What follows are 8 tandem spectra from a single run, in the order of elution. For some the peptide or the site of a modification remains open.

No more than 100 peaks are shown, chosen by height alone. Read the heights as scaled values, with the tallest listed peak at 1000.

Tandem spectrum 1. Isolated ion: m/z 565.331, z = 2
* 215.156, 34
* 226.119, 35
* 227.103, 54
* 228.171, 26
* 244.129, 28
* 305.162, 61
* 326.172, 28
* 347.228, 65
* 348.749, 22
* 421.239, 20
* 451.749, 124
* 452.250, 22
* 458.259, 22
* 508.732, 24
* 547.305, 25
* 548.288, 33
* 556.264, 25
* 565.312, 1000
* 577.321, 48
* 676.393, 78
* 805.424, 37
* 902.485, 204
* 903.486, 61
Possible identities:
#1 KVPEVTEK[Lactyl]K (0.65)
#2 KVPEVTEKK[Lactyl] (0.25)
Neutral mass: 1128.647 Da
Fragment assignments, assuming the first: y2 at 347.228 | y4 at 577.321 | y5 at 676.393 | y6 at 805.424 | y7 at 902.485 | y7^2 at 451.749 | b2 at 228.171 | y3-H2O at 458.259 | int. PE at 227.103 | int. VPE at 326.172 | int. PEVTE at 556.264 | y7^2+i at 452.250 | y7+i at 903.486

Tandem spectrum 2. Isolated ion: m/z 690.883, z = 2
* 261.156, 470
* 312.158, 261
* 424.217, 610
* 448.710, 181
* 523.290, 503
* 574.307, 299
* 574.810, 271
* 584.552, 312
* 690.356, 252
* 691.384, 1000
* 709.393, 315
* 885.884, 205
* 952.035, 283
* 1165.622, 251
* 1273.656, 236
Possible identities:
#1 TLQK[Lactyl]QSVVYGGK via the M+1 peak (0.40)
Neutral mass: 1379.751 Da (M+1 peak)
Fragment assignments: y3 at 261.156 | y4 at 424.217 | y5 at 523.290 | y7 at 709.393 | y10 at 1165.622 | y10-H2O^2 at 574.307 | y10-H2O^2+i at 574.810

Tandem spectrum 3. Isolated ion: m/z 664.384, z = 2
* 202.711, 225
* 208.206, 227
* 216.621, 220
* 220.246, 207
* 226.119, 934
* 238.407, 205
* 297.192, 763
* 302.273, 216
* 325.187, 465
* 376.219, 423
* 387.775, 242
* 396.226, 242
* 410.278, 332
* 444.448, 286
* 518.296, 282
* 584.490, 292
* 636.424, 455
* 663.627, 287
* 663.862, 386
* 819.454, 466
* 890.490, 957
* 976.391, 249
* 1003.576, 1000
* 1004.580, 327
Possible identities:
#1 GPAVLATK[Lactyl]AAAGTK (0.40)
Neutral mass: 1326.753 Da
Fragment assignments: y4 at 376.219 | y6 at 518.296 | y8 at 819.454 | y9 at 890.490 | y10 at 1003.576 | b3 at 226.119 | b4 at 325.187 | a4 at 297.192 | y10+i at 1004.580

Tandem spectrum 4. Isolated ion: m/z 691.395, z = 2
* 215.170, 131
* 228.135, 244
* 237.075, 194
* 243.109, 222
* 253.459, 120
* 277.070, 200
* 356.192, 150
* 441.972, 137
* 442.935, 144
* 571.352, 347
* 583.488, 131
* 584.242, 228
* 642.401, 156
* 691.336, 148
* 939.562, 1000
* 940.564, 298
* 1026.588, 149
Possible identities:
#1 LNQSPSLAPVK[Lactyl]R (0.40)
Neutral mass: 1380.775 Da
Fragment assignments: y4 at 571.352 | y5 at 642.401 | y8 at 939.562 | y9 at 1026.588 | b2 at 228.135 | b3 at 356.192 | int. NQ at 243.109 | y8+i at 940.564

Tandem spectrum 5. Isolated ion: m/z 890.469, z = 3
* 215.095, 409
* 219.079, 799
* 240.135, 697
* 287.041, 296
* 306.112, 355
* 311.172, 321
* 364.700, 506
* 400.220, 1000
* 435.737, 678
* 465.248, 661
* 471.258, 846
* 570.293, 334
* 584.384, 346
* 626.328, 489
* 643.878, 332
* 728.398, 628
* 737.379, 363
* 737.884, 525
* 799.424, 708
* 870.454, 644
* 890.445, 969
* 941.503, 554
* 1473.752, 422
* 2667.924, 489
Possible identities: none found
Neutral mass: 2668.385 Da

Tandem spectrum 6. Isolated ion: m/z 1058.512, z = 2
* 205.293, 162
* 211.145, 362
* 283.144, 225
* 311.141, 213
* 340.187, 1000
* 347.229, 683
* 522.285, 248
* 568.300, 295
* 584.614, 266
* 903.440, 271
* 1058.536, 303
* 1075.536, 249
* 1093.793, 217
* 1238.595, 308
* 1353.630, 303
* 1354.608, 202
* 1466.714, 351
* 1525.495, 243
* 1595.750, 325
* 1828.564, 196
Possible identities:
#1 FYPLEIDYGQDEEAVK[Lactyl]K (0.35)
Neutral mass: 2115.009 Da
Fragment assignments: y2 at 347.229 | y9 at 1075.536 | y10 at 1238.595 | y11 at 1353.630 | y12 at 1466.714 | y13 at 1595.750 | y15^2 at 903.440 | b2 at 311.141 | a2 at 283.144 | int. PL at 211.145 | int. PLE at 340.187 | int. PLEID at 568.300

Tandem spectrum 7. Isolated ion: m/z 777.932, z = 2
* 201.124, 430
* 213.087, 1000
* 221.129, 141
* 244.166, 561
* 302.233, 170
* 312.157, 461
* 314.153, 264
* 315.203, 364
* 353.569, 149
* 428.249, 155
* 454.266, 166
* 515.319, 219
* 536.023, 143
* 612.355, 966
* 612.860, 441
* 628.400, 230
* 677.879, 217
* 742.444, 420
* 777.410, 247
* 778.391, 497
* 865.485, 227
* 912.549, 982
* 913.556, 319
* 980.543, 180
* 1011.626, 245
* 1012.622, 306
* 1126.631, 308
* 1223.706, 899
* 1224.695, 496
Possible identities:
#1 ISMPDVGLNLK[Lactyl]APK (0.75)
Neutral mass: 1553.849 Da
Fragment assignments: y2 at 244.166 | y3 at 315.203 | y4 at 515.319 | y5 at 628.400 | y6 at 742.444 | y8 at 912.549 | y9 at 1011.626 | y10 at 1126.631 | y11 at 1223.706 | y11^2 at 612.355 | y12^2 at 677.879 | b2 at 201.124 | b3-H2O at 314.153 | int. PD at 213.087 | int. PDV at 312.157 | int. NLK[Lactyl] at 428.249 | y11^2+i at 612.860 | y8+i at 913.556 | y9+i at 1012.622

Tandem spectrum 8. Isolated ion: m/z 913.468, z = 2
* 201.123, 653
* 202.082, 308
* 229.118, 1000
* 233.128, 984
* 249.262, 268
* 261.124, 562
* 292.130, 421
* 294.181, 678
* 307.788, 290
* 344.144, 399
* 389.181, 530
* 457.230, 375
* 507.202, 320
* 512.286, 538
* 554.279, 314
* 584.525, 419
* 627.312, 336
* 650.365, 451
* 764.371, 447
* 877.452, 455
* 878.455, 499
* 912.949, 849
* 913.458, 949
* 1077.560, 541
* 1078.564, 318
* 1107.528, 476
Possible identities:
#1 IDIDYQK[Lactyl]LHDAFFK via the M+1 peak (0.90)
Theoretical neutral mass: 1823.9094 Da
Backbone bonds with an ion: 7 of 13
Neutral mass: 1824.921 Da (M+1 peak)
Fragment assignments: y2 at 294.181 | y4 at 512.286 | y5 at 627.312 | y6 at 764.371 | y7 at 877.452 | b2 at 229.118 | b4 at 457.230 | a2 at 201.123 | int. YQ at 292.130 | int. DID at 344.144 | y7+i at 878.455

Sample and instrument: Derived from Homo sapiens. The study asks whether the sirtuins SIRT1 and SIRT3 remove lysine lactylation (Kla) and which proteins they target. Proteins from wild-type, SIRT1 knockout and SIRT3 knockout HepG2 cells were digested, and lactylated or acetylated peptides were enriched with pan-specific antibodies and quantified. Experimental condition: strain: HepG2; material: cells; health: hepatoblastoma; genotype: SIRT1 knockout; extract: lysine lactylation peptide enrichment (pan anti-Kla). enzyme=trypsin. The mass spectrometer used was Q Exactive HF, with HCD as the fragmentation method.